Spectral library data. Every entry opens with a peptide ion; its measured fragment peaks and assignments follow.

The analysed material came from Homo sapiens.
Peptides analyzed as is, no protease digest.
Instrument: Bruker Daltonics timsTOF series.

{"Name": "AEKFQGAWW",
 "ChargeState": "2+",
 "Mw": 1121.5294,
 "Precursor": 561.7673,
 "masses": [205.093, 214.097, 268.130, 321.594, 344.670, 373.277, 374.159, 391.173, 398.540, 400.631, 404.183, 423.200, 431.142, 445.187, 457.236, 458.235, 460.120, 460.218, 462.668, 465.233, 466.104, 476.240, 480.680, 485.831, 497.245, 500.224, 510.206, 522.210, 532.287, 534.280, 536.254, 543.253, 547.690, 555.222, 568.275, 569.216, 572.269, 586.287, 590.257, 604.300, 609.936, 621.212, 625.272, 625.358, 626.291, 636.545, 643.339, 649.308, 652.948, 653.329, 661.323, 664.249, 665.593, 669.323, 673.341, 679.322, 687.327, 700.340, 704.372, 715.352, 718.364, 727.345, 728.269, 730.332, 732.360, 771.371, 773.358, 777.341, 787.183, 791.390, 794.360, 807.330, 814.501, 829.368, 833.436, 858.415, 864.285, 865.398, 873.422, 884.796, 890.438, 891.463, 897.445, 900.435, 903.408, 916.276, 918.436, 922.468, 925.484, 941.342, 960.475, 974.349, 975.448, 976.480, 1008.354, 1052.518, 1082.588, 1105.411, 1124.403, 1325.661],
 "heights": [11, 10, 11, 9, 9, 8, 23, 43, 8, 11, 8, 11, 9, 8, 17, 30, 11, 17, 11, 19, 12, 9, 30, 12, 10, 15, 11, 11, 24, 14, 13, 28, 14, 10, 14, 9, 21, 15, 21, 32, 10, 9, 8, 9, 15, 10, 13, 9, 11, 12, 23, 13, 13, 9, 36, 10, 13, 10, 20, 22, 80, 10, 9, 20, 95, 15, 11, 9, 10, 10, 12, 11, 11, 14, 10, 10, 13, 11, 20, 9, 42, 9, 16, 10, 12, 29, 100, 28, 8, 12, 19, 28, 8, 22, 8, 13, 27, 45, 69, 30],
 "ann": ["y1", "", "", "", "", "", "", "y2", "", "", "internal-FQGA", "", "", "", "", "b4-H2O", "", "", "", "", "", "b4", "", "", "", "", "", "", "", "", "", "", "", "", "", "", "", "b5-H2O", "", "b5", "", "", "", "", "", "", "", "", "", "", "b6", "", "", "", "", "", "", "", "a7", "", "", "", "", "", "b7", "", "", "y6-NH3", "", "", "y6", "", "", "", "", "", "", "", "", "", "a8", "", "", "b8-H2O", "", "", "b8", "y7", "", "", "", "", "", "", "", "", "", "", "", ""]}
How sure: 0.99

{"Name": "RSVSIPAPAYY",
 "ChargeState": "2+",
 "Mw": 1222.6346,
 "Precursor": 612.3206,
 "masses": [265.129, 296.681, 332.154, 337.188, 345.141, 367.210, 369.091, 385.720, 398.285, 400.215, 404.733, 416.213, 421.758, 423.225, 430.232, 431.242, 442.744, 444.234, 467.217, 484.233, 492.192, 497.760, 513.230, 515.325, 518.719, 525.308, 529.776, 543.320, 585.092, 585.274, 594.757, 595.254, 602.725, 603.306, 622.152, 624.374, 636.338, 640.377, 655.399, 664.336, 665.314, 669.283, 674.381, 675.540, 676.389, 681.322, 683.413, 693.380, 710.697, 711.410, 733.374, 736.361, 739.419, 754.345, 757.414, 767.424, 782.401, 794.441, 802.134, 816.391, 817.471, 824.409, 825.348, 837.481, 843.513, 848.405, 851.502, 858.890, 866.427, 870.527, 871.448, 875.470, 879.499, 888.426, 891.496, 914.448, 916.427, 929.485, 943.435, 948.429, 954.454, 957.528, 959.517, 979.522, 979.864, 985.546, 996.554, 999.425, 1006.490, 1014.564, 1031.644, 1042.556, 1058.495, 1060.561, 1061.515, 1120.576, 1214.646, 1218.677, 1219.710, 1223.627],
 "heights": [2, 1, 2, 2, 12, 1, 1, 1, 2, 2, 3, 1, 7, 2, 3, 1, 1, 1, 2, 2, 1, 1, 25, 11, 1, 2, 2, 30, 1, 1, 1, 4, 1, 4, 1, 2, 4, 2, 1, 2, 2, 2, 1, 2, 2, 6, 26, 2, 2, 100, 1, 2, 2, 2, 12, 1, 4, 1, 2, 3, 1, 2, 2, 1, 1, 3, 22, 1, 8, 2, 3, 1, 93, 1, 1, 1, 2, 4, 7, 1, 1, 1, 2, 11, 1, 14, 2, 1, 1, 16, 3, 15, 1, 2, 2, 1, 4, 1, 4, 52],
 "ann": ["", "", "internal-PAY", "internal-PAPA", "y2", "", "", "", "", "", "b8++", "", "", "", "b4", "b9-H2O++", "", "", "", "", "", "", "y4", "a5", "", "b5-H2O", "", "b5", "", "", "", "", "", "prec-H2O++", "", "", "", "b6", "", "", "", "", "", "", "", "y6", "a7", "", "", "b7", "", "", "", "", "", "", "", "", "", "", "", "", "", "", "", "", "a9", "", "", "", "", "", "b9", "", "", "", "", "", "", "", "", "", "", "", "", "", "", "", "", "a10", "", "b10", "", "", "", "", "", "", "", "prec"]}
How sure: 0.99

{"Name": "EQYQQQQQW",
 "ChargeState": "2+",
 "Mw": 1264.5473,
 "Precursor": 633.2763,
 "masses": [258.107, 292.124, 305.125, 315.140, 322.153, 328.182, 333.150, 341.143, 367.173, 368.152, 385.177, 403.156, 414.194, 420.184, 421.168, 426.153, 443.201, 461.213, 462.156, 470.677, 479.183, 495.220, 496.208, 513.238, 521.222, 531.214, 535.098, 542.259, 548.235, 555.202, 558.249, 565.269, 566.866, 571.255, 572.241, 576.237, 589.272, 626.278, 631.246, 637.272, 641.280, 643.246, 659.272, 660.269, 665.276, 676.284, 693.247, 694.310, 700.304, 708.316, 710.312, 715.260, 748.320, 752.298, 764.297, 765.321, 767.301, 769.372, 770.315, 771.295, 777.382, 787.332, 788.306, 789.332, 793.318, 805.338, 822.357, 827.374, 832.386, 862.361, 866.251, 875.368, 876.454, 889.392, 895.338, 895.431, 898.389, 915.397, 916.378, 923.411, 933.405, 950.415, 962.133, 982.414, 991.430, 1012.524, 1043.442, 1053.464, 1061.456, 1097.426, 1136.452, 1248.446, 1254.621, 1264.619, 1266.004, 1449.588, 1451.749, 1549.856, 1606.697, 1713.898],
 "heights": [10, 13, 6, 34, 5, 5, 13, 5, 11, 26, 10, 31, 5, 18, 5, 16, 14, 8, 5, 5, 19, 6, 11, 23, 7, 41, 11, 10, 21, 6, 8, 15, 5, 6, 16, 6, 11, 13, 22, 6, 13, 15, 21, 34, 11, 32, 5, 11, 12, 5, 5, 5, 5, 7, 6, 14, 11, 5, 13, 6, 8, 36, 14, 5, 8, 42, 11, 5, 6, 6, 6, 5, 7, 12, 6, 5, 6, 14, 32, 10, 23, 9, 5, 10, 20, 7, 7, 12, 36, 16, 8, 17, 10, 100, 15, 13, 8, 23, 9, 17],
 "ann": ["b2", "", "", "y2-H2O", "", "", "y2", "", "", "", "internal-QQQ", "b3-H2O", "", "internal-QYQ", "b3", "", "y3-H2O", "y3", "", "", "", "", "", "internal-QQQQ", "", "b4-H2O", "", "", "internal-QYQQ", "", "", "", "", "y4-H2O", "y4-NH3", "", "y4", "", "", "", "", "", "b5-H2O", "b5-NH3", "", "", "", "", "y5-NH3", "", "", "", "", "", "", "", "", "", "", "", "", "b6-H2O", "b6-NH3", "", "", "b6", "", "", "", "", "", "", "", "", "", "", "", "b7-H2O", "b7-NH3", "", "b7", "", "", "", "y7-NH3", "", "b8-H2O", "", "b8", "", "", "", "", "", "", "", "", "", "", ""]}
How sure: 0.99

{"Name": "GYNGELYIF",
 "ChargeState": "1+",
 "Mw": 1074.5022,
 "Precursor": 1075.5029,
 "masses": [249.155, 277.144, 278.138, 279.161, 311.144, 334.180, 335.127, 337.570, 369.172, 388.185, 389.136, 392.154, 396.205, 397.165, 401.152, 414.194, 418.193, 419.154, 421.148, 426.191, 436.180, 441.141, 448.222, 453.185, 454.191, 458.167, 463.216, 464.173, 469.230, 471.216, 475.190, 476.171, 481.201, 486.164, 489.205, 494.198, 497.222, 503.182, 504.171, 515.202, 516.278, 521.198, 530.290, 532.237, 544.209, 549.303, 555.220, 555.315, 560.231, 566.267, 571.253, 572.235, 576.254, 588.284, 589.261, 599.228, 601.290, 606.277, 612.250, 616.267, 617.252, 623.267, 633.315, 634.282, 639.235, 646.319, 660.275, 662.337, 666.244, 667.235, 674.321, 683.277, 684.284, 687.122, 695.297, 702.337, 703.308, 711.353, 719.357, 730.347, 734.321, 735.295, 747.372, 751.336, 752.321, 762.309, 768.320, 769.352, 779.330, 780.314, 781.403, 797.341, 808.371, 837.417, 865.396, 882.431, 892.411, 893.396, 910.425, 1057.478],
 "heights": [6, 13, 6, 12, 7, 7, 7, 6, 10, 11, 6, 24, 7, 14, 11, 22, 9, 41, 6, 8, 16, 7, 10, 13, 30, 16, 11, 22, 14, 18, 18, 8, 9, 20, 7, 9, 12, 11, 59, 16, 9, 38, 8, 47, 8, 8, 8, 9, 24, 12, 13, 35, 16, 28, 76, 17, 10, 36, 11, 22, 65, 15, 10, 47, 40, 6, 9, 7, 8, 22, 11, 6, 48, 6, 13, 15, 7, 9, 11, 20, 9, 25, 19, 15, 78, 27, 7, 34, 36, 77, 7, 100, 6, 10, 26, 16, 14, 30, 44, 26],
 "ann": ["", "", "", "", "", "", "b3", "", "", "", "", "b4", "", "", "", "internal-NGEL", "", "", "", "", "", "", "", "", "", "", "internal-GELY", "internal-YNGE", "", "", "", "", "", "", "", "", "", "b5-H2O", "b5-NH3", "", "", "b5", "", "", "", "", "", "y4", "", "", "", "", "", "", "", "", "", "a6", "", "b6-H2O", "b6-NH3", "", "", "b6", "", "", "", "", "", "", "", "", "", "", "", "", "", "", "", "", "", "", "", "", "", "", "", "a7", "b7-H2O", "b7-NH3", "", "b7", "", "y7-H2O", "", "a8", "b8-H2O", "b8-NH3", "b8", "prec-H2O"]}
How sure: 0.99

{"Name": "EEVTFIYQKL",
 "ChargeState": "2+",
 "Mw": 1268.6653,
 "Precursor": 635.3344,
 "masses": [231.097, 249.115, 259.089, 260.193, 292.125, 312.151, 331.172, 340.140, 358.157, 360.134, 362.207, 370.243, 382.704, 388.253, 403.195, 406.189, 420.218, 423.182, 438.256, 441.198, 459.206, 461.263, 479.216, 481.150, 487.216, 489.193, 516.276, 524.287, 533.301, 534.294, 542.270, 544.242, 551.313, 552.306, 560.258, 562.314, 564.243, 570.247, 574.101, 578.279, 588.261, 606.268, 607.277, 612.923, 614.352, 622.296, 625.848, 647.371, 653.329, 664.393, 668.304, 674.335, 680.369, 683.338, 691.629, 701.342, 708.342, 719.360, 737.444, 741.446, 743.379, 745.768, 752.395, 781.423, 794.447, 809.408, 811.468, 819.470, 825.384, 827.449, 828.385, 855.445, 864.407, 887.593, 894.500, 895.474, 910.405, 912.513, 919.376, 966.231, 968.548, 990.452, 991.558, 993.568, 994.560, 1010.509, 1011.578, 1019.546, 1026.575, 1075.508, 1090.579, 1115.541, 1121.559, 1141.579, 1238.664, 1268.687, 1269.727, 1441.793, 1522.600, 1833.047],
 "heights": [7, 3, 16, 3, 10, 5, 4, 5, 5, 4, 11, 7, 4, 6, 4, 4, 12, 31, 6, 39, 11, 9, 4, 4, 4, 6, 5, 5, 5, 11, 8, 5, 73, 4, 4, 3, 3, 27, 3, 6, 29, 4, 6, 3, 3, 3, 3, 13, 13, 71, 3, 4, 11, 4, 3, 16, 3, 4, 3, 10, 5, 3, 8, 3, 3, 7, 71, 3, 4, 4, 3, 7, 8, 3, 5, 13, 5, 100, 4, 4, 3, 4, 3, 3, 10, 4, 68, 4, 3, 3, 4, 4, 10, 3, 5, 34, 19, 4, 4, 4],
 "ann": ["a2", "", "b2", "y2", "internal-YQ", "", "", "b3-H2O", "b3", "", "internal-TFI", "y3-H2O", "", "y3", "", "", "internal-YQK", "", "", "b4-H2O", "b4", "", "", "", "", "", "", "", "y4-H2O", "y4-NH3", "", "", "y4", "", "", "y9-NH3++", "", "", "", "a5", "b5-H2O", "b5", "", "", "", "", "", "y5-NH3", "", "y5", "", "", "", "", "", "b6-H2O", "", "b6", "", "", "", "", "", "", "y6-NH3", "", "y6", "", "", "", "", "", "b7-H2O", "", "y7-H2O", "y7-NH3", "", "y7", "", "", "", "", "", "y8-H2O", "y8-NH3", "", "y8", "", "", "", "", "", "b9-NH3", "", "", "", "", "", "", ""]}
How sure: 0.99

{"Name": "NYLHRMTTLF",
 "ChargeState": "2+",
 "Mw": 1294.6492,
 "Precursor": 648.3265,
 "masses": [250.117, 277.134, 279.139, 314.152, 373.182, 391.195, 394.200, 407.239, 427.238, 429.198, 435.723, 443.220, 443.723, 448.211, 450.219, 453.235, 478.230, 479.726, 480.233, 483.411, 490.255, 491.733, 492.746, 501.243, 509.759, 510.267, 513.759, 528.258, 543.290, 553.285, 555.210, 556.785, 557.282, 559.310, 562.851, 574.264, 583.281, 585.308, 592.208, 594.481, 599.306, 603.327, 608.278, 610.295, 611.608, 626.335, 639.331, 642.357, 657.714, 667.336, 684.357, 696.367, 705.366, 712.387, 722.364, 725.740, 735.724, 740.389, 758.394, 768.397, 787.388, 815.405, 816.389, 819.373, 835.448, 837.443, 853.417, 859.425, 873.432, 885.426, 887.468, 888.442, 890.455, 905.460, 915.457, 916.444, 928.471, 945.462, 973.504, 974.475, 983.456, 989.490, 999.470, 1017.485, 1018.544, 1026.507, 1069.538, 1086.531, 1094.530, 1102.571, 1130.566, 1169.926, 1181.594, 1182.564, 1191.600, 1260.632, 1278.616, 1283.367, 1295.644, 1300.572],
 "heights": [9, 3, 6, 3, 4, 13, 5, 4, 8, 3, 5, 4, 4, 4, 8, 5, 7, 3, 5, 3, 6, 10, 4, 4, 3, 13, 9, 5, 4, 4, 8, 7, 12, 7, 4, 6, 3, 4, 3, 3, 9, 4, 4, 4, 3, 4, 6, 3, 3, 5, 11, 5, 6, 9, 15, 3, 3, 11, 7, 44, 3, 4, 11, 3, 7, 5, 5, 6, 3, 4, 4, 13, 3, 98, 3, 34, 3, 5, 13, 9, 4, 17, 94, 55, 74, 7, 8, 15, 8, 23, 30, 3, 13, 5, 12, 8, 25, 3, 100, 5],
 "ann": ["a2", "", "", "", "b3-H2O", "b3", "", "", "", "", "", "", "", "", "b7-NH3++", "y7++", "", "", "", "", "", "", "", "", "", "", "", "b4", "", "", "", "b9-H2O++", "b9-NH3++", "", "", "", "", "", "", "", "", "", "", "", "", "", "prec-H2O++", "", "", "b5-NH3", "b5", "", "", "", "", "", "", "", "", "y6", "a6", "b6", "", "", "", "", "", "", "", "", "y7-H2O", "y7-NH3", "", "y7", "", "b7", "", "", "", "", "", "a8", "b8-H2O", "b8", "y8", "", "", "", "", "a9", "b9", "", "y9", "", "", "", "", "", "prec", ""]}
How sure: 0.99